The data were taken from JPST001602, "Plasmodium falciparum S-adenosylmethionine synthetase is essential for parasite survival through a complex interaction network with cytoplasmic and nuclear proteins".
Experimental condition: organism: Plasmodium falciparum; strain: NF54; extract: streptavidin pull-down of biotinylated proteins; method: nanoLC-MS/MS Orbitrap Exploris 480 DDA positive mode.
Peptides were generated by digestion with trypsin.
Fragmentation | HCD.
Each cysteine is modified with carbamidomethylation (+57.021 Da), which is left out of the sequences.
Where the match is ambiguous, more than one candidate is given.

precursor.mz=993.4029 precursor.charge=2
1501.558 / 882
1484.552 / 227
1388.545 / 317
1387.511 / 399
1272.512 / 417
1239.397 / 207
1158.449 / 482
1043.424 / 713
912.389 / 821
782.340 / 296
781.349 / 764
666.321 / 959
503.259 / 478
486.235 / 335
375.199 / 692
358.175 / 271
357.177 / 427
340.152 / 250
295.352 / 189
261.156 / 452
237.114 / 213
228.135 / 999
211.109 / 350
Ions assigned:
  261.156 y2 +NK
  375.199 y3 +N
  503.259 y4 +Q
  666.321 y5 +Y
  781.349 y6 +D
  912.389 y7 +M
  1043.424 y8 +M
  1158.449 y9 +D
  1501.558 y12 +NDN
  228.135 b2 +LN
  357.177 b3 +E
  358.175 y3-NH3
  486.235 y4-NH3
  1484.552 y12-NH3
  211.109 b2-NH3
  340.152 b3-NH3
Putative IDs:
1. LNEQNDNDMMDYQNNK: 99%
Modified residues: none
Chemical formula: C78H120N24O33S2
Calculated monoisotopic mass: 1984.7891 Da
Precursor error: +1.1 ppm
Matched intensity: 82%
Backbone bonds with an ion: 11 of 15
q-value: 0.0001
Observed mass: 1984.791 Da
Stretches of unproven order: L1-N2, N5-N7, N15-K16